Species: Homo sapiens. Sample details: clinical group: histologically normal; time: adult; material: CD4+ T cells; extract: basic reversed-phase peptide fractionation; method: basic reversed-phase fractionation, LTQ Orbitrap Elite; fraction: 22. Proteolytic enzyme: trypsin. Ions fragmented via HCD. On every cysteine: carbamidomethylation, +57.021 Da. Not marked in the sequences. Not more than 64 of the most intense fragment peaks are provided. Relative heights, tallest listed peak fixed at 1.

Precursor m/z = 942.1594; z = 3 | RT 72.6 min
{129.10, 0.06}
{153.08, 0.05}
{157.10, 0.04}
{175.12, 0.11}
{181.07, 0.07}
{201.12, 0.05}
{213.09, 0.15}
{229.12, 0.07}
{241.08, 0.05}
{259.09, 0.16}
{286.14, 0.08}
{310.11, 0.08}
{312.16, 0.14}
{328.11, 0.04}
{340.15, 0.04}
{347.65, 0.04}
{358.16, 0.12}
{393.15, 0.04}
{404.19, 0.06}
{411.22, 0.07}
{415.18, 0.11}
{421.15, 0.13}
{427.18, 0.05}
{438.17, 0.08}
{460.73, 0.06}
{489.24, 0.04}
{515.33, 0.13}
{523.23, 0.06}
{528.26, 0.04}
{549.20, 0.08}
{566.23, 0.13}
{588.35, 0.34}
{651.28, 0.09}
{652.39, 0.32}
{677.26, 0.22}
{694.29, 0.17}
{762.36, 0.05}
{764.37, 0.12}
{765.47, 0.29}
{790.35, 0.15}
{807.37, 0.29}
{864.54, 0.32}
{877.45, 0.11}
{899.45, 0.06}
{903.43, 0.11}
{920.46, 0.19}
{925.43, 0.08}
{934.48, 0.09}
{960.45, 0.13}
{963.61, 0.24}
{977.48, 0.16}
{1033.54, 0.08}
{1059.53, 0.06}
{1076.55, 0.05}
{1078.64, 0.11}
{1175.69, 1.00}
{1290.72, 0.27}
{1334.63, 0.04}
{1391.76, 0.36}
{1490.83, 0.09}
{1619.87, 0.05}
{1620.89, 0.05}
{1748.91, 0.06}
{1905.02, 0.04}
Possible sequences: {"(+43.01)-HEQQQLLGVEEVTDPDVVLHNLLR": 0.99}
Modifications: carbamylation on the N-terminus; Protein match: Deubiquitinating protein VCPIP1 (VCPIP1, Q96JH7); Residues: 77-100; Taxon: Homo sapiens; Observed mass: 2823.456 Da; Stretches of unproven order: N21-L23
Fragment annotation:
m/z 1175.69: y10
m/z 1391.76: y12
m/z 588.35: y10²⁺
m/z 864.54: y7
m/z 652.39: y5
m/z 765.47: y6
m/z 807.37: b6
m/z 1290.72: y11
m/z 963.61: y8
m/z 677.26: b5-NH3
m/z 920.46: b7
m/z 694.29: b5
m/z 259.09: internal-EE
m/z 977.48: b8
m/z 790.35: b6-NH3
m/z 213.09: internal-DP
m/z 312.16: internal-PDV
m/z 515.33: y4
m/z 421.15: b3-NH3
m/z 960.45: b8-NH3
m/z 566.23: b4
m/z 358.16: internal-VEE
m/z 1078.64: y9
m/z 415.18: internal-GVEE
m/z 175.12: y1
m/z 903.43: b7-NH3
m/z 1490.83: y13
m/z 286.14: internal-GVE
m/z 549.20: b4-NH3
m/z 438.17: b3
m/z 310.11: b2
m/z 181.07: b1
m/z 411.22: internal-PDVV
m/z 229.12: internal-VE
m/z 1748.91: y15
m/z 460.73: b7²⁺
m/z 404.19: b6²⁺
m/z 129.10: internal-GV-CO
m/z 1059.53: b9-NH3
m/z 201.12: internal-VT
m/z 1620.89: y14 isotope
m/z 241.08: internal-EE-H2O
m/z 1619.87: y14
m/z 1076.55: b9
m/z 153.08: a1
m/z 427.18: internal-DPDV
m/z 1905.02: y17
m/z 328.11: internal-DPD
m/z 1334.63: b11
m/z 347.65: b5²⁺
m/z 157.10: internal-GV
m/z 489.24: b8²⁺
m/z 340.15: internal-VEE-H2O